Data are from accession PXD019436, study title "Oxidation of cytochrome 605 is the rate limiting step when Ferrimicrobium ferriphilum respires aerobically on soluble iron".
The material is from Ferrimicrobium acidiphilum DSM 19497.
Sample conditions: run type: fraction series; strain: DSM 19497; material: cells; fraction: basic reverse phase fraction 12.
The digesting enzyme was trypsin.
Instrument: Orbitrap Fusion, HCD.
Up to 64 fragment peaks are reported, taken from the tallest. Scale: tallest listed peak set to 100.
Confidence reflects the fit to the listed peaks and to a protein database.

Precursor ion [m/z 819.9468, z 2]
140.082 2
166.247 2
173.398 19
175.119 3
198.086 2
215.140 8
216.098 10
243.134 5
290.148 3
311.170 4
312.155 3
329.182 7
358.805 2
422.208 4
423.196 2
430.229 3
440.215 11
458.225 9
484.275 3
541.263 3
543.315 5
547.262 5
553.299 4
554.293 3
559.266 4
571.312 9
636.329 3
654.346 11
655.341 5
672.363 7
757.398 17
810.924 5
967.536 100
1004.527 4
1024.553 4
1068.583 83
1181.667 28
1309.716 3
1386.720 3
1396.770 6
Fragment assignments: y1 = 175.119, y2 = 290.148, y4 = 547.262, y6 = 757.398, y8 = 967.536, y8^2 = 484.275, y9 = 1068.583, y10 = 1181.667, y11 = 1309.716, y12 = 1396.770, b2 = 243.134, b4 = 458.225, b5 = 571.312, b6 = 672.363, b3-18 = 312.155, b4-18 = 440.215, b5-18 = 553.299, b6-18 = 654.346, a2 = 215.140, a4 = 430.229, a5 = 543.315, SQ-18 internal = 198.086, SQ internal = 216.098, LSQ-18 internal = 311.170, LSQ internal = 329.182
Shortlist:
1) ELSQITPLPIAWDR (99%)
Chemical formula: C75H119N19O22; Monoisotopic mass: 1637.8777 Da; Mass error: +0.8 ppm; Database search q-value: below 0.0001; Observed mass: 1637.879 Da; Residues whose order the peaks leave open: E1-L2, P7-L8, P9-I10, A11-W12